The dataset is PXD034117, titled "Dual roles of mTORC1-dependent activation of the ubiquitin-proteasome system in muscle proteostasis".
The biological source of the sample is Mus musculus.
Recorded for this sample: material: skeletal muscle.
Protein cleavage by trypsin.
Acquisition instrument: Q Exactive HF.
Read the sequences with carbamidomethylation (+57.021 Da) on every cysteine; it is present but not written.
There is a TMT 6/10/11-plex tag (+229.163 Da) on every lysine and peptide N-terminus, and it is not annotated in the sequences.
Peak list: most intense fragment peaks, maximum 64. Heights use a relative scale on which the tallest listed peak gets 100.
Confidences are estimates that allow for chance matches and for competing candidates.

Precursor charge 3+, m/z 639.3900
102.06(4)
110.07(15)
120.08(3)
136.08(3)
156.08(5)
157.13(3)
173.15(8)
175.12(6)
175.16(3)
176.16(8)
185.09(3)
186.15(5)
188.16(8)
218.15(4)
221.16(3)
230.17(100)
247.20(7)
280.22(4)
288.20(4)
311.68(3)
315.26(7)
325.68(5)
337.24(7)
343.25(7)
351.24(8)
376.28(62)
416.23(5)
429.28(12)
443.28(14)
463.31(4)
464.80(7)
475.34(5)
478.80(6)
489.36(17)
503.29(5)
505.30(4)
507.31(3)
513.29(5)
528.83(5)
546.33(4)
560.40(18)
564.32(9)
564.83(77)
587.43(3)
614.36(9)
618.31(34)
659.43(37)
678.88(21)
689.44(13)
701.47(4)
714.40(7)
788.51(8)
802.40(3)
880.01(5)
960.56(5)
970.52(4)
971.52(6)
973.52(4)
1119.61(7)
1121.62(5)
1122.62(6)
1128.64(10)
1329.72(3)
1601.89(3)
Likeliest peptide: KGGPSAGDVEAIK [0.99]
Mods: only the fixed ones; Chemical formula: C76[13C]12H149N18[15N]3O25; Intensity explained: 57%; Cleavages seen: 10 of 12; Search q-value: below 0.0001; From protein: U2 small nuclear ribonucleoprotein A' (Snrpa1, P57784); Protein positions: 193-205
Matched peaks:
| m/z | ion |
|---|---|
| 376.28 | y1+ +K |
| 489.36 | y2+ +I |
| 560.40 | y3+ +A |
| 689.44 | y4+ +E |
| 788.51 | y5+ +V |
| 960.56 | y7+ +GD |
| 1329.72 | y12+ |
| 587.43 | b1+ +K |
| 701.47 | b3+ +GG |
| 351.24 | b3++ |
| 443.28 | b5++ +PS |
| 478.80 | b6++ +A |
| 507.31 | b7++ +G |
| 1128.64 | b8+ +D |
| 564.83 | b8++ |
| 614.36 | b9++ +V |
| 678.88 | b10++ +E |
| 714.40 | b11++ +A |
| 185.09 | PS internal |
| 102.06 | immonium E |
| 230.17 | tag ion |